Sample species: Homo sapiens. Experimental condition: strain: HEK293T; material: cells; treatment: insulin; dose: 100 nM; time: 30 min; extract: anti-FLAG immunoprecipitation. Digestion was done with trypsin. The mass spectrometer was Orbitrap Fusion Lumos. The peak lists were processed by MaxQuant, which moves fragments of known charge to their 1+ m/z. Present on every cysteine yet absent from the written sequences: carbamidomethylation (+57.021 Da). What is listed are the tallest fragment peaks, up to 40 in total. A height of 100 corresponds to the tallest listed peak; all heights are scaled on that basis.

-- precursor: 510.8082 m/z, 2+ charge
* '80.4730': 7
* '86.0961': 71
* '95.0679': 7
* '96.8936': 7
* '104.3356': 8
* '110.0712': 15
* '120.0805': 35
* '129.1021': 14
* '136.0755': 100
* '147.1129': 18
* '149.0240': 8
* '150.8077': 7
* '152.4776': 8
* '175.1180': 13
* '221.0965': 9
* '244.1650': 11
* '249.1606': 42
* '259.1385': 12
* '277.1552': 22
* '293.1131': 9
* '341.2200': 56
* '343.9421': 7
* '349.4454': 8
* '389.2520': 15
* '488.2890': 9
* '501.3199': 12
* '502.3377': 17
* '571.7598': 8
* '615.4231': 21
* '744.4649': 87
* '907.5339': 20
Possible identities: {"LYELIITR": 0.99}
Modified residues: none; Formula: C48H81N11O13; Calculated mass: 1019.6015 Da; Error: +0.3 ppm; Bonds covered: 6 of 7; From protein: Calpain-1 catalytic subunit (CAPN1, P07384); Neutral mass: 1019.602 Da
Peak identities: 136.08 imm. Y, 744.46 y6, 86.10 imm. L/I, 249.16 a2, 277.16 b2, 615.42 y5, 907.53 y7, 502.34 y4, 389.25 y3, 175.12 y1, 259.14 y2-NH3, 293.11 internal-YE